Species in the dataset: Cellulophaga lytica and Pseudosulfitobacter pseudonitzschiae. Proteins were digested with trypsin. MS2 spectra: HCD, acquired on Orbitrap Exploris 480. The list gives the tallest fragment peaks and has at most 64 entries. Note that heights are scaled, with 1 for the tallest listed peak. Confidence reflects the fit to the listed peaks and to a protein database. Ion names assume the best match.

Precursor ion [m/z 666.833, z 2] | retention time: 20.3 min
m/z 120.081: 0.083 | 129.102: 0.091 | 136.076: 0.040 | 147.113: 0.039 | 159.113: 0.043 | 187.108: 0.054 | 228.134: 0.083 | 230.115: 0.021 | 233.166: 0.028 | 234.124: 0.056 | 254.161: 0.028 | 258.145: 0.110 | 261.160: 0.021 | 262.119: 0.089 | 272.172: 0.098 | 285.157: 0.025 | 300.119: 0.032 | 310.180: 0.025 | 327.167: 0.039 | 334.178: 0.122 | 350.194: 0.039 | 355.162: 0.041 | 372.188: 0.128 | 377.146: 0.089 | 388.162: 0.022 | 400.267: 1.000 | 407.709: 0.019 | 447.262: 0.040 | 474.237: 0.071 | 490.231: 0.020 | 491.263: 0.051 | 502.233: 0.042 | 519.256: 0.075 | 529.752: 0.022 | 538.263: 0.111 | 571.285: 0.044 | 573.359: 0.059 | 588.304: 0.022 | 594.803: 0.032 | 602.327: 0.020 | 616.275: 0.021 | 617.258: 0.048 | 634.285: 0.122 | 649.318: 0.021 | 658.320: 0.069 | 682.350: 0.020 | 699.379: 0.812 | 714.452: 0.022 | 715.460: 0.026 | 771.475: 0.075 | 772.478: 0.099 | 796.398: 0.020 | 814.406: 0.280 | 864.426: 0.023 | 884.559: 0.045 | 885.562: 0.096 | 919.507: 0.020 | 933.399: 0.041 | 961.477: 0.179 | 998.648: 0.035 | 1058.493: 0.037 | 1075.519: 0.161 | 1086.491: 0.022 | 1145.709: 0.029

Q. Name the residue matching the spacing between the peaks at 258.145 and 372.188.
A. The match is asparagine (N): gap 114.043, residue mass 114.043.

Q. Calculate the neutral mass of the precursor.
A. The neutral mass is 1331.651 Da, from (m/z − 1.00728) × 2.

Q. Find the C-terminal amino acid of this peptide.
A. It is lysine (K).

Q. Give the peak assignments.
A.
147.113 → y1 +K
400.267 → y3 +PR
602.327 → y5 +SD
699.379 → y6 +P
350.194 → y6(2+)
814.406 → y7 +D
407.709 → y7(2+)
961.477 → y8 +F
1075.519 → y9 +N
538.263 → y9(2+)
594.803 → y10(2+) +I
258.145 → b3 +SGI
372.188 → b4 +N
519.256 → b5 +F
634.285 → b6 +D
933.399 → b9 +PSD
129.102 → y1-H2O
682.350 → y6-NH3
796.398 → y7-H2O
1058.493 → y9-NH3
529.752 → y9-NH3(2+)
355.162 → b4-NH3
502.233 → b5-NH3
616.275 → b6-H2O
617.258 → b6-NH3
491.263 → a5
658.320 → parent-NH3(2+)
228.134 → internal IN
234.124 → internal NF-CO
254.161 → internal PR
262.119 → internal NF
285.157 → internal GIN
300.119 → internal DPS
377.146 → internal NFD
490.231 → internal INFD
120.081 → F immonium

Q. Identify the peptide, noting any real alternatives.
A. SGINFDPSDPRK
Est. probability: 99%
Probably mixed in: SVFIIGPDKKVK (2+, m/z 665.91): b2 187.108, b3 334.178, b4 447.262, y6 714.452, y7 771.475, y8 884.559